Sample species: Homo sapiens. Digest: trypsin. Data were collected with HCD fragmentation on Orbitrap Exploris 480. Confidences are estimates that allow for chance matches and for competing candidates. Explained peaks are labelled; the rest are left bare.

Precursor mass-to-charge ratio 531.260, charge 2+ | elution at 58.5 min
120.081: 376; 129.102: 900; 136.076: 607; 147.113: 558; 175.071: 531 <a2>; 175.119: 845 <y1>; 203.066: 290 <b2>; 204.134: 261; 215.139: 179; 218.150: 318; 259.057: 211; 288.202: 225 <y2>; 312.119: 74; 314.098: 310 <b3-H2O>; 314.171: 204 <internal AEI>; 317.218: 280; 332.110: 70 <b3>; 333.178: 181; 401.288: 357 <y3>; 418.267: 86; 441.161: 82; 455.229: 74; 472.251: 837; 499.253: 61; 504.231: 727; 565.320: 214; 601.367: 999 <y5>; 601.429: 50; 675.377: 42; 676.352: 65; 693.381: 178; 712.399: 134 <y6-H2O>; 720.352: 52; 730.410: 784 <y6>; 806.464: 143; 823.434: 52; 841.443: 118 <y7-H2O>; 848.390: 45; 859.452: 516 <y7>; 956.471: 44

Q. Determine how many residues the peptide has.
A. The peptide is 9 residues long.

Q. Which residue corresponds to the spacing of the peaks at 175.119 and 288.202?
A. The residue mass of leucine or isoleucine (L/I) is 113.084, which matches the gap of 113.083.

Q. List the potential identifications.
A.
1) DSEEAEIIR - secure, 99%

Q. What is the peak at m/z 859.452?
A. m/z 859.452 represents y7, namely the last 7 residues (EEAEIIR), charge 1+.

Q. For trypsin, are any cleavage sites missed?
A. Zero missed sites.

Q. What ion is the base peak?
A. That's y5 at m/z 601.367, in other words the last 5 residues (AEIIR), charge 1+.

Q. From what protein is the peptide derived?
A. Poly [ADP-ribose] polymerase 1 (PARP1, P09874), residues 807 to 815.